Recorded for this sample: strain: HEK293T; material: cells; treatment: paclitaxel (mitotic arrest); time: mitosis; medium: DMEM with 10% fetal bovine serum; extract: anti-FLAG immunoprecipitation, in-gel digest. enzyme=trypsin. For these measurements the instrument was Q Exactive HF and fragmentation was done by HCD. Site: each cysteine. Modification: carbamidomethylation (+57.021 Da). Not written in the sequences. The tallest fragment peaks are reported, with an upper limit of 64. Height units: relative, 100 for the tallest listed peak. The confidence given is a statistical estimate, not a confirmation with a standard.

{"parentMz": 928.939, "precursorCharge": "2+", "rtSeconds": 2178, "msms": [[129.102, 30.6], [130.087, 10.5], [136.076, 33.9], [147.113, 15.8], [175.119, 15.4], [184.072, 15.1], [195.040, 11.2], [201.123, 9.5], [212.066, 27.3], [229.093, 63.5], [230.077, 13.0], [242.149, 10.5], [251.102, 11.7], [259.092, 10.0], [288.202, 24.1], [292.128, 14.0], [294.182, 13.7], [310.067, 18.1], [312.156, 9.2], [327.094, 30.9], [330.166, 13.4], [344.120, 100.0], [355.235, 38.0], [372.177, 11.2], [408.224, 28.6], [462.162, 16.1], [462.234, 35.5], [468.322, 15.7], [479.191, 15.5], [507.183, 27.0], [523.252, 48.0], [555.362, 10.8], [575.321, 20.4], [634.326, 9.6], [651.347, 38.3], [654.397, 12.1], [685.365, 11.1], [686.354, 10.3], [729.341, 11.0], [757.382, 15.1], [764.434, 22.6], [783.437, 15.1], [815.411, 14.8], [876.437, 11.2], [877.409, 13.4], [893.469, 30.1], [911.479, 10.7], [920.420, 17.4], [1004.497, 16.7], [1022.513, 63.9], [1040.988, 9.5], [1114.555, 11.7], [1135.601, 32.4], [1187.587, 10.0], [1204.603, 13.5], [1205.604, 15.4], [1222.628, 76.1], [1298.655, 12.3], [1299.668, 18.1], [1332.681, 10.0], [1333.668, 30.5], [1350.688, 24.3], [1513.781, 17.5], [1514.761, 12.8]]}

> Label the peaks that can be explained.
147.113: y1 +K; 294.182: y2 +F; 408.224: y3 +N; 523.252: y4 +D; 651.347: y5 +K; 764.434: y6 +L; 893.469: y7 +E; 1022.513: y8 +E; 1135.601: y9 +I; 1222.628: y10 +S; 1350.688: y11 +Q; 757.382: y12++ +Y; 229.093: b2 +NN; 344.120: b3 +D; 507.183: b4 +Y; 129.102: y1-H2O; 130.087: y1-NH3; 634.326: y5-NH3; 1004.497: y8-H2O; 1205.604: y10-NH3; 1332.681: y11-H2O; 1333.668: y11-NH3; 212.066: b2-NH3; 327.094: b3-NH3; 479.191: a4; 920.420: precursor-NH3++; 201.123: internal SI; 230.077: internal ND; 259.092: internal EE; 292.128: internal YQ; 312.156: internal SIE-H2O; 330.166: internal SIE; 372.177: internal IEE; 136.076: immonium Y

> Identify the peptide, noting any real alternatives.
NNDYQSIEELKDNFK
Probability: 0.99
Could also be: none found

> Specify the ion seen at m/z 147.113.
m/z 147.113 = y1; the last residue (K), charge 1+.

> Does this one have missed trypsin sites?
The missed-cleavage count is 1, with no cut after K11.

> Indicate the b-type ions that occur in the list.
b2, b3 and b4.

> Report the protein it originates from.
Bromodomain-containing protein 7 (BRD7, Q9NPI1), residues 187 to 201.